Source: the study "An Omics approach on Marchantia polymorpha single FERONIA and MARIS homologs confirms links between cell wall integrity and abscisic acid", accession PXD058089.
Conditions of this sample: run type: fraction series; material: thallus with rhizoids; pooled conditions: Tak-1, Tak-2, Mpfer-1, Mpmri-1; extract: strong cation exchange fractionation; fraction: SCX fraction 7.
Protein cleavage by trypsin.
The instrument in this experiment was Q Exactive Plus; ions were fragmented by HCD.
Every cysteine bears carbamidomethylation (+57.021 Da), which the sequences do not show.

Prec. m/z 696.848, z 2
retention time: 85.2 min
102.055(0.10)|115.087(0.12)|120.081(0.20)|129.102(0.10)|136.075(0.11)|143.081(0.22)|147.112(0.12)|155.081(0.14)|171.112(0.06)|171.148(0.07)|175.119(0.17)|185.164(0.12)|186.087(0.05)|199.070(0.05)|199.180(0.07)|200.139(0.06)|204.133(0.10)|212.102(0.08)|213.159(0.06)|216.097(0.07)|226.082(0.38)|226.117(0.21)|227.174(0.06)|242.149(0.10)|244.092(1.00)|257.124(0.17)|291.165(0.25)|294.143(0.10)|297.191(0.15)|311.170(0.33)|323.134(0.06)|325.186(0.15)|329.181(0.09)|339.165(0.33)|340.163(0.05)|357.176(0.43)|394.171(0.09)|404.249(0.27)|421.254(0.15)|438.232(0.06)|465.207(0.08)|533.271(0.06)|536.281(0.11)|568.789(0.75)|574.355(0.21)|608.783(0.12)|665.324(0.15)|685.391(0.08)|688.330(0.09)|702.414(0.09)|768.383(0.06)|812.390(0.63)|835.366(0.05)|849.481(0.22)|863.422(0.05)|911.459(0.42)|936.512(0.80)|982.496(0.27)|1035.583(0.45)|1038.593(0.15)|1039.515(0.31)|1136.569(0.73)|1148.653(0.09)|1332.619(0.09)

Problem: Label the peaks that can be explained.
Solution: 175.119 is y1+ | 421.254 is y3+ | 536.281 is y4+ | 665.324 is y5+ | 812.390 is y6+ | 911.459 is y7+ | 982.496 is y8+ | 1039.515 is y9+ | 1136.569 is y10+ | 568.789 is y10++ | 143.081 is b2+ | 257.124 is b3+ | 394.171 is b5-NH3+ | 465.207 is b6-NH3+ | 115.087 is a2+ | 688.330 is p-NH3++ | 226.117 is internal-PGA | 325.186 is internal-PGAV | 340.163 is internal-ANPG | 102.055 is imm E | 120.081 is imm F

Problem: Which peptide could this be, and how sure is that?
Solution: AANPGAVFEDFVR
Confidence: 0.99
Other contenders: nothing close
Another precursor seems to contribute: ENIVSFQGILSGK/2 at m/z 696.38, with 147.112 is y1+ | 204.133 is y2+ | 244.092 is b2+ | 291.165 is y3+ | 357.176 is b3+ | 404.249 is y4+ | 574.355 is y6+ | 702.414 is y7+ | 849.481 is y8+ | 936.512 is y9+ | 1035.583 is y10+